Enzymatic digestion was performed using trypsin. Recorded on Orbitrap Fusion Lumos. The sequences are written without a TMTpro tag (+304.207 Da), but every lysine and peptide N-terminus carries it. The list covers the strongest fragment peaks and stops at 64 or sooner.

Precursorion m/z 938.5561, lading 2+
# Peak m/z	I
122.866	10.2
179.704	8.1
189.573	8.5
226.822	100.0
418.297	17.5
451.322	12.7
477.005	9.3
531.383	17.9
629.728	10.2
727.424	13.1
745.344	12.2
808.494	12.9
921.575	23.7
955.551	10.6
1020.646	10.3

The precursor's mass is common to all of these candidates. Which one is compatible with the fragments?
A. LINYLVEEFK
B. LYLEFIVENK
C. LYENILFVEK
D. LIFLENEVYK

Selected: A, LINYLVEEFK. Matched b and y ions stand at 8 for A, 2 for B, 2 for C and 3 for D.

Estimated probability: 0.99
Annotated peaks:
b1 418.30
y1 451.32
b2 531.38
y3 727.42
b4 808.49
b5 921.58
y5 955.55
b6 1020.65